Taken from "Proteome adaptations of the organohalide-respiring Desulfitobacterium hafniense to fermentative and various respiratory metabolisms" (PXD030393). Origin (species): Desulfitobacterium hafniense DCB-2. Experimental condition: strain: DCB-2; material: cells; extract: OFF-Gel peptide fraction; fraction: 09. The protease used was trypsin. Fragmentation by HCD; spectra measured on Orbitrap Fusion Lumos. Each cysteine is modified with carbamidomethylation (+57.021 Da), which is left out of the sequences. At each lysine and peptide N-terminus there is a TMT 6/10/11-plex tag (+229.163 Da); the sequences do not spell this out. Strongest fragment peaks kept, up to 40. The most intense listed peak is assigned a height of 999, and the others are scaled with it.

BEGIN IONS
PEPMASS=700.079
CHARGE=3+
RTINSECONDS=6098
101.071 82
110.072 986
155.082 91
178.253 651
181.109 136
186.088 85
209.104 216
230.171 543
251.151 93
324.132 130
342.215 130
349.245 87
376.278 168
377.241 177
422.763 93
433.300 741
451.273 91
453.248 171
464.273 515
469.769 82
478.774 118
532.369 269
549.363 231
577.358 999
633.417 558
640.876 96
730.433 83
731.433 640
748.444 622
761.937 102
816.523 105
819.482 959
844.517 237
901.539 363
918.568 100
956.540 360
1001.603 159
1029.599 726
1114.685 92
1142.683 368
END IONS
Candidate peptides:
* FSLPGLGQIHADTVGK (prob. 0.99)
Modifications: only the fixed ones | Formula: C90[13C]8H158N22[15N]2O26 | Bonds covered: 14 of 15 | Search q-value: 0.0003 | Source protein: Hydrogenase (NiFe) small subunit HydA (Dhaf_2743, B8FWF7) | Position in protein: 313-328 | Taxon: Desulfitobacterium hafniense | Cleavage: one end was not made by the enzyme
Fragment annotation:
| m/z | ion |
|---|---|
| 376.278 | y1 |
| 433.300 | y2 |
| 532.369 | y3 |
| 633.417 | y4 |
| 748.444 | y5 |
| 819.482 | y6 |
| 956.540 | y7 |
| 478.774 | y7 2+ |
| 377.241 | b1 |
| 464.273 | b2 |
| 577.358 | b3 |
| 731.433 | b5 |
| 844.517 | b6 |
| 901.539 | b7 |
| 1029.599 | b8 |
| 1142.683 | b9 |
| 730.433 | y5-H2O |
| 469.769 | y7-H2O 2+ |
| 349.245 | a1 |
| 549.363 | a3 |
| 816.523 | a6 |
| 1001.603 | a8 |
| 1114.685 | a9 |
| 155.082 | int PG |
| 181.109 | int HA-CO |
| 186.088 | int GQ |
| 209.104 | int HA |
| 251.151 | int IH |
| 324.132 | int HAD |
| 453.248 | int PGLGQ |
| 101.071 | Imm-Q |
| 110.072 | Imm-H |
| 230.171 | tag ion |